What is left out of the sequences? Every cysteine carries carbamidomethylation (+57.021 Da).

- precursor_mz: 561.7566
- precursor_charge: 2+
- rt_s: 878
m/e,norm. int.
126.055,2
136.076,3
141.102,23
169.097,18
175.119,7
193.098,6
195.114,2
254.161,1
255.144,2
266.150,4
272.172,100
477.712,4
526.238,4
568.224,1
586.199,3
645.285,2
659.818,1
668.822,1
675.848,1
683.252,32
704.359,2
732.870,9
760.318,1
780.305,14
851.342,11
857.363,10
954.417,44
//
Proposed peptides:
1. APPPDEEDPR, 99%
Chemical formula: C47H71N13O19; Cleavages seen: 7 of 9; Neutral mass: 1121.499 Da; Residues whose order the peaks leave open: E6-D8
Peak assignments:
| m/z | ion |
|---|---|
| 272.17 | y_2 |
| 954.42 | y_8 |
| 683.25 | internal-PPDEED |
| 141.10 | a_2 |
| 169.10 | b_2 |
| 851.34 | b_8 |
| 857.36 | y_7 |
| 175.12 | y_1 |
| 526.24 | y_9^2 |
| 266.15 | b_3 |
| 477.71 | y_8^2 |
| 586.20 | internal-PDEED |
| 645.29 | y_5 |
| 255.14 | y_2-NH3 |
| 195.11 | internal-PP |
| 760.32 | y_6 |
| 568.22 | internal-PPDEE |
| 254.16 | y_2-H2O |

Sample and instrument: Species sampled: Homo sapiens. The peptides come from proteins digested with trypsin. The fragmentation method was HCD.